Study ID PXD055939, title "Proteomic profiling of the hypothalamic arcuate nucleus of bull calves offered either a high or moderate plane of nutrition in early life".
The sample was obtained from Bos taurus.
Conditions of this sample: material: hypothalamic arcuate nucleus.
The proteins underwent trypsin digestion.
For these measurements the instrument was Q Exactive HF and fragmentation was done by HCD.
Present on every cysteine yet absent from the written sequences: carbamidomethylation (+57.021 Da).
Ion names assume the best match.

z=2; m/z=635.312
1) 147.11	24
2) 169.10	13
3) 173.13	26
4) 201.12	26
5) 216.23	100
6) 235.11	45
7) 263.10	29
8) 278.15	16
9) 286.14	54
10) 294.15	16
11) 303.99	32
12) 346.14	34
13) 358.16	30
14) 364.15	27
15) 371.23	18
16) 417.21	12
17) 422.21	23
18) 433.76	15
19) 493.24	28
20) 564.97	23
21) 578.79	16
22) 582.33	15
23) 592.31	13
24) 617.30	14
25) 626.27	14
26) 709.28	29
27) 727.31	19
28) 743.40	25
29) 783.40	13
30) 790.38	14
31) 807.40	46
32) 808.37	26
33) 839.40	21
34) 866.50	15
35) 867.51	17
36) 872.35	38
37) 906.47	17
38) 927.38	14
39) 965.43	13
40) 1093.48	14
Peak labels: 147.11: y1, 235.11: a2, 263.10: b2, 294.15: y2, 346.14: b3-H2O, 364.15: b3, 422.21: y4, 493.24: y5, 592.31: y6, 743.40: y8-CH4SO, 807.40: y8, 906.47: y9
Likeliest peptide: DFTVNTVAGAM[Oxidation]K
Probability: 0.99
Modifications: oxidation on M11; Monoisotopic mass: 1268.6071 Da; Matched intensity: 33%; Bonds covered: 8 of 11; Protein's organism: Bos taurus; Neutral mass: 1268.609 Da